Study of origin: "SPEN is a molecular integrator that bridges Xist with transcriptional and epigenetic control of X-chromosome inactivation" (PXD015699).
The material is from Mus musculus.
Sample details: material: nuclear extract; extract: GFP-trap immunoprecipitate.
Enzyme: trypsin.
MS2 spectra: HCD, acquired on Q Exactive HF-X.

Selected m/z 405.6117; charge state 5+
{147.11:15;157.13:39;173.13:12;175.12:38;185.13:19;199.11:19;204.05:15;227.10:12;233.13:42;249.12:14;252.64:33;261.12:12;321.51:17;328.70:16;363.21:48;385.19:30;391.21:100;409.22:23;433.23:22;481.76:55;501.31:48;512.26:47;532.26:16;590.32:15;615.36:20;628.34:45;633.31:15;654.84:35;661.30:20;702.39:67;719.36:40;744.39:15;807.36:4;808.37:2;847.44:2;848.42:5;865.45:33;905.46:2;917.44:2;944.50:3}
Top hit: RSFVPEEEKHEERVPR
Est. probability: 90%
Formula: C87H138N28O28
Theoretical neutral mass: 2023.0235 Da
Intensity explained: 33%
Backbone bonds with an ion: 7 of 15
Source protein: PHD finger protein 14 (Phf14, Q9D4H9)
Taxon: Mus musculus
Observed mass: 2023.022 Da
Residues the ladder does not order: R1-F3, E8-E11, E12-P15
Fragment matches: [(391.21, "b3"), (363.21, "a3"), (512.26, "y12³⁺"), (719.36, "y11²⁺"), (175.12, "y1"), (654.84, "y10²⁺"), (328.70, "y5²⁺"), (590.32, "y9²⁺"), (905.46, "y7-NH3")]